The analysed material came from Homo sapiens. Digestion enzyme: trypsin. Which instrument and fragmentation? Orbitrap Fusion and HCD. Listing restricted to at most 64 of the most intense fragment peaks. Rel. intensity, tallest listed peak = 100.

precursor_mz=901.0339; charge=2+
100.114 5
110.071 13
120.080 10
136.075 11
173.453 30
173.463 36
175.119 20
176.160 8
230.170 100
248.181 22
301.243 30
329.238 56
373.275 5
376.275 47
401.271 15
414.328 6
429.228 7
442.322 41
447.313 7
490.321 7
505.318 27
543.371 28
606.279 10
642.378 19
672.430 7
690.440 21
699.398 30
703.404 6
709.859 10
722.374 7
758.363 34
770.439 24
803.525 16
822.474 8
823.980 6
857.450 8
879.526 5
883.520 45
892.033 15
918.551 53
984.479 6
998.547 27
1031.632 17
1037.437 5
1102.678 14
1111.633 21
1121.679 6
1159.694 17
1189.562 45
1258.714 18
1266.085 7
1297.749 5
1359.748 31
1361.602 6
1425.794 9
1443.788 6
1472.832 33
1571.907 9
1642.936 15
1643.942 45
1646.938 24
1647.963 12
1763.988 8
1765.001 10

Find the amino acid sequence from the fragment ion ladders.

The precursor ion (m/z 901.0339, charge 2+) has a neutral mass of 1800.053 Da.

Start at 19.018 (water plus a proton) and follow the y series from the C-terminus:
y1 376.275: +357.257 = K(+229.16)
y2 505.318: +129.043 = E
y3 642.378: +137.060 = H
y4 699.398: +57.020 = G
y5 770.439: +71.041 = A
y6 883.520: +113.081 = L/I
y7 998.547: +115.027 = D
y8 1111.633: +113.086 = L/I
y10 1359.748: +248.115 = a gap consistent with F + T
y11 1472.832: +113.084 = L/I
What remains between the final y ion and the whole peptide (MH+)? 328.23 = V with the terminal +229.16

Start at 1.007 (a proton) and follow the b series from the N-terminus:
b1 329.238: +328.231 = V with the terminal +229.16
b2 442.322: +113.084 = L/I
b3 543.371: +101.049 = T
b4 690.440: +147.069 = F
b5 803.525: +113.085 = L/I
b6 918.551: +115.026 = D
b7 1031.632: +113.081 = L/I
b8 1102.678: +71.046 = A
b9 1159.694: +57.016 = G
b11 1425.794: +266.100 = a gap consistent with E + H
Subtract the last b ion from the whole peptide (MH+, less water): 357.26 = K(+229.16)

So the match is [TMT6plex]-VITFIDLAGHEK[TMT6plex], and its mass works out to 1800.055 Da. The mass differences alone cannot distinguish L from I.

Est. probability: 99%
Annotated peaks: whole tag = 230.170 | b1 = 329.238 | b6 = 918.551 | y1 = 376.275 | y6 = 883.520 | b2 = 442.322 | y11 = 1472.832 | y10 = 1359.748 | a1 = 301.243 | y4 = 699.398 | b3 = 543.371 | y7 = 998.547 | y2 = 505.318 | y5 = 770.439 | y8 = 1111.633 | b4 = 690.440 | y3 = 642.378 | b9 = 1159.694 | b7 = 1031.632 | b5 = 803.525 | prec-H2O++ = 892.033 | b8 = 1102.678 | H immonium = 110.071 | F immonium = 120.080 | b11 = 1425.794 | b4-H2O = 672.430 | a2 = 414.328